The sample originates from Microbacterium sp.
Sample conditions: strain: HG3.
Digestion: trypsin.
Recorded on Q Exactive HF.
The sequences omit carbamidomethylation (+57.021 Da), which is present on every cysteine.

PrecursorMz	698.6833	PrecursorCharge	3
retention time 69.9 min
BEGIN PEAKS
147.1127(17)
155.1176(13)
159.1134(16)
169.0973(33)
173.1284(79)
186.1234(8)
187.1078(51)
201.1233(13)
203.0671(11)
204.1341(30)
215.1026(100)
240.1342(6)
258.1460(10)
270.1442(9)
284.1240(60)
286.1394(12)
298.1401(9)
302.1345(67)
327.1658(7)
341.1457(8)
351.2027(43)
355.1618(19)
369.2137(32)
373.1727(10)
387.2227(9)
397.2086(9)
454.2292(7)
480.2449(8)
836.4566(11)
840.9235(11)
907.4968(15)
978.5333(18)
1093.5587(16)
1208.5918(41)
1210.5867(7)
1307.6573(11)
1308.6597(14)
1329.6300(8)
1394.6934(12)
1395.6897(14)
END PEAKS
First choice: VDSIN[Deamidated]GLSVDDAATRVEFGK
Confidence in the match: 0.40
Peaks accounted for: y1 +K 147.11, y2 +G 204.13, y3 +F 351.20, y4 +E 480.24, y7 +TRV 836.46, y8 +A 907.50, y9 +A 978.53, y10 +D 1093.56, y11 +D 1208.59, y12 +V 1307.66, y13 +S 1394.69, b2 +VD 215.10, b3 +S 302.13, y2-H2O 186.12, b3-H2O 284.12, b4-H2O 397.21, a2 187.11, internal SI-CO 173.13, internal SI 201.12, internal DS 203.07, internal GLS-H2O 240.13, internal GLS 258.15, internal IN[Deamidated]G 286.14, internal SIN[Deamidated]G 373.17, y12 isotope 1308.66, y13 isotope 1395.69